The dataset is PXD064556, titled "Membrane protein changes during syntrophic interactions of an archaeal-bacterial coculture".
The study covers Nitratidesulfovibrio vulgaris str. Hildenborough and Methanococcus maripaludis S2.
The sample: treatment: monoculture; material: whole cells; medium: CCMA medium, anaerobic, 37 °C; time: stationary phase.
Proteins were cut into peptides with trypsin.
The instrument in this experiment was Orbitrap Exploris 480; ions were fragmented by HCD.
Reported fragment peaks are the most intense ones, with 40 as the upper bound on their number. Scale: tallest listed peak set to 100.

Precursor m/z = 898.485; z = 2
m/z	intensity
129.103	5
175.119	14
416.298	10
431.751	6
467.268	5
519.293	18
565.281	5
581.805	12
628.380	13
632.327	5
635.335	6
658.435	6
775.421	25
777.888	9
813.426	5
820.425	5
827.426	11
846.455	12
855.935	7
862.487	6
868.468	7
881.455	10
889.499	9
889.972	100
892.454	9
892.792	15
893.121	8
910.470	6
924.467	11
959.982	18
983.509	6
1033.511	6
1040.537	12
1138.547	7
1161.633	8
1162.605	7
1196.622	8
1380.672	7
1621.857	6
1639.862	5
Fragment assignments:
175.119,y1 +R
416.298,y3 +KL
658.435,y5 +LE
1161.633,y9
1639.862,y13
820.425,y13^2+
635.335,b5
1138.547,b9
1380.672,b11 +LE
1621.857,b13 +KL
889.972,precursor-NH3^2+
Proposed peptide: RNHLNPNYELEKLR
Confidence in the match: high
Modified residues: none
Elemental formula: C78H126N26O23
Calculated monoisotopic mass: 1794.9489 Da
Backbone bonds with an ion: 5 of 13
Protein match: Methyl-coenzyme M reductase subunit gamma (mcrG, Q6LWZ6)
Measured neutral mass: 1794.955 Da
Further peaks fit a co-eluting peptide: KRTEIPHANDTSFGVGHAPLSTTEK/3 at m/z 898.46, with b5 628.380, y7 775.421, y8 846.455, b7 862.487, y10 1040.537, b10 1162.605